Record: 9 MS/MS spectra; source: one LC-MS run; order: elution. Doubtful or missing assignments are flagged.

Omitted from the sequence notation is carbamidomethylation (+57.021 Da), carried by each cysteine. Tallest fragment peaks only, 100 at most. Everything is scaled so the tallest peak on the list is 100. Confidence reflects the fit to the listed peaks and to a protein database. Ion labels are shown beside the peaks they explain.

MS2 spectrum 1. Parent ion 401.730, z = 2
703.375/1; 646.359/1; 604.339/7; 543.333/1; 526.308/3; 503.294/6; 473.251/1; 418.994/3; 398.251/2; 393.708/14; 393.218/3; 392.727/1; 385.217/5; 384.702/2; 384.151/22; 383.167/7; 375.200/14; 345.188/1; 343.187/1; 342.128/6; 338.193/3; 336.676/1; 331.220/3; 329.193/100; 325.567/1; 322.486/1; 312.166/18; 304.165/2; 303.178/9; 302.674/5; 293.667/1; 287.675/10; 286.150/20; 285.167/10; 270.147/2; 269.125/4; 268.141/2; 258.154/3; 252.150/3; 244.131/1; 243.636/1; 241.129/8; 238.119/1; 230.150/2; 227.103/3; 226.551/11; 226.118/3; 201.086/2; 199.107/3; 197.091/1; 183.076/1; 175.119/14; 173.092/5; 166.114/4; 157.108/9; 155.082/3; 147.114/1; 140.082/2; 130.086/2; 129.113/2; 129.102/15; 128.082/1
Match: unknown
Observed mass: 801.445 Da

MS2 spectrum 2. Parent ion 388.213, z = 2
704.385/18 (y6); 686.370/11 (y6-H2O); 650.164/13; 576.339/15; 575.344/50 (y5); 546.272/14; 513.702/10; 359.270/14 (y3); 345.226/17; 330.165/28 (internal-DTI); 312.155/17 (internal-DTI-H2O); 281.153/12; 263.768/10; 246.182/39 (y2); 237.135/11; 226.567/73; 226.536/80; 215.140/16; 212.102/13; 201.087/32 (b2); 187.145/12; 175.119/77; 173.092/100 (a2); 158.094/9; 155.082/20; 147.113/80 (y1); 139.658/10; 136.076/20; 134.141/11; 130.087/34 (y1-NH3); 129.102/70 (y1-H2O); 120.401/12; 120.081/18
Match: AEDTIVK - 85%
Elemental formula: C33H58N8O13
Bonds covered: 5 of 6
Observed mass: 774.411 Da

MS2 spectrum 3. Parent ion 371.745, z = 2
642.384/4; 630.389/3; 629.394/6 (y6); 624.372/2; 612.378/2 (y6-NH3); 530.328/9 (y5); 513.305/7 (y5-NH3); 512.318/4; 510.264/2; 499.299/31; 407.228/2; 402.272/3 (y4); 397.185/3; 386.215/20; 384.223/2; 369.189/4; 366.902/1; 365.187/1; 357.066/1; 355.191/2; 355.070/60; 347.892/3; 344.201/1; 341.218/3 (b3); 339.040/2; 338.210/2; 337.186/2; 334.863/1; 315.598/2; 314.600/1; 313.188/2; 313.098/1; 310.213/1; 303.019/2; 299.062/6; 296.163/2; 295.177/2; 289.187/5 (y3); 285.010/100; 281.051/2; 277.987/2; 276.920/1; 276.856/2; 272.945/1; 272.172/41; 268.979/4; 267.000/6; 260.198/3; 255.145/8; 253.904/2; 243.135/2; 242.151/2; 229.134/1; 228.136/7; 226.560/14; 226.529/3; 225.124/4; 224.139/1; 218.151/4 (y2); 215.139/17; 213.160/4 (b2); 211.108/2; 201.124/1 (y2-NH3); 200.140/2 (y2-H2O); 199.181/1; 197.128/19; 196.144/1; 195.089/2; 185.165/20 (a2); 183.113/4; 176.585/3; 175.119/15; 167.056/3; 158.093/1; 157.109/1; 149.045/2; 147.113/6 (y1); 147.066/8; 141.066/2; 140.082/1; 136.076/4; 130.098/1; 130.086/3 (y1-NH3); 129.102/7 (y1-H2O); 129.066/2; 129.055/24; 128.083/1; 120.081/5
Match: LVQLAAK - 90%
Elemental formula: C34H63N9O9
Bonds covered: 6 of 6
Observed mass: 741.475 Da

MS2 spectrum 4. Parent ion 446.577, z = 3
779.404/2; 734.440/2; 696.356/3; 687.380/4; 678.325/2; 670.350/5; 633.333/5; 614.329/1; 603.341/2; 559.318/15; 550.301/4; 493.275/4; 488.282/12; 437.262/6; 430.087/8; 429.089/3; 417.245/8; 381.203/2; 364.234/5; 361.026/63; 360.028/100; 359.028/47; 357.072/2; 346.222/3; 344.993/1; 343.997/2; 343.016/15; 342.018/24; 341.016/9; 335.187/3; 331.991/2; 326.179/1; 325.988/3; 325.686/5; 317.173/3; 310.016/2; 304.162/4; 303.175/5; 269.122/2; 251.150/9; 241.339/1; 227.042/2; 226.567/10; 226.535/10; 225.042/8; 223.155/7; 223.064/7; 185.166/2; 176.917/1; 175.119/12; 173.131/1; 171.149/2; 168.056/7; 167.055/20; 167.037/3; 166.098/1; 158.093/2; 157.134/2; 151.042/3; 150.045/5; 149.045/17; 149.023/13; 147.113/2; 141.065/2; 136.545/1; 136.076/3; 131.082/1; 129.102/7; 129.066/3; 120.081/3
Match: no peptide assigned
Observed mass: 1336.709 Da

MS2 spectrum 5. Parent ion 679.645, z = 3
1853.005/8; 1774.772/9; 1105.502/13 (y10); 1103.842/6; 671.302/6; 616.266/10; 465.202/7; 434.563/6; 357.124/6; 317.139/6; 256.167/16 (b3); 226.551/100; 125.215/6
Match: AALITACCAPDGDAKAM[Oxidation]ER - 60%
Observed mass: 2035.913 Da

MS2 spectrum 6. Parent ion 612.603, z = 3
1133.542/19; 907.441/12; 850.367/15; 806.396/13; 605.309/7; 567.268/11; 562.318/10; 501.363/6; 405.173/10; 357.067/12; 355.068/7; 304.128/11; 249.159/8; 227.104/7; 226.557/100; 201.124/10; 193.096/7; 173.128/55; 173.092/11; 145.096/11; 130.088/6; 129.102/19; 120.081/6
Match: not identified
Observed mass: 1834.787 Da

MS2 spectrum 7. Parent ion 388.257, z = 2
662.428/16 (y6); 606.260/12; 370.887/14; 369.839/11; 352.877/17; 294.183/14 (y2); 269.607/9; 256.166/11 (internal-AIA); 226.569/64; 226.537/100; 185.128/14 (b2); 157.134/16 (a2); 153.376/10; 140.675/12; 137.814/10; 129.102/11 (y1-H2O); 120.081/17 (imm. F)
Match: IAIALFK - 60%
Observed mass: 774.499 Da

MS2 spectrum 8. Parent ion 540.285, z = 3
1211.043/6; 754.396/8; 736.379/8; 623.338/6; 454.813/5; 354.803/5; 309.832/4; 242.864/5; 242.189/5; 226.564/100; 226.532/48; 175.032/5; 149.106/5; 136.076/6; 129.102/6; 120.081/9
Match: not identified
Observed mass: 1617.833 Da

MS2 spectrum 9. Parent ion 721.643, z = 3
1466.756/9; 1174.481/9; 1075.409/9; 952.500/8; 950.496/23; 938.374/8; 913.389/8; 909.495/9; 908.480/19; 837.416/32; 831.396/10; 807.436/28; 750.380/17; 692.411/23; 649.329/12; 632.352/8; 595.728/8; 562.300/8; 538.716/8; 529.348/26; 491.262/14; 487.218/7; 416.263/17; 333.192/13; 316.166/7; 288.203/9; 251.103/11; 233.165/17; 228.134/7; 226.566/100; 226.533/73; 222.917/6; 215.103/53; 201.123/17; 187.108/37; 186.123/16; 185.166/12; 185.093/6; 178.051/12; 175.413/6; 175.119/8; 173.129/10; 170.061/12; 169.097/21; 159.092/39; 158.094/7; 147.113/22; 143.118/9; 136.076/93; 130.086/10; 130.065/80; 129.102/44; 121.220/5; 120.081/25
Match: no confident match
Observed mass: 2161.907 Da

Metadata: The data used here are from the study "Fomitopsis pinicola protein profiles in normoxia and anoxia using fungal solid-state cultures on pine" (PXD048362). The specimen is from Fomitopsis pinicola. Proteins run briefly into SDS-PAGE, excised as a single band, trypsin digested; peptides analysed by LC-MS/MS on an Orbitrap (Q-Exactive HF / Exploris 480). Protease used: trypsin. The data come from Orbitrap Exploris 480.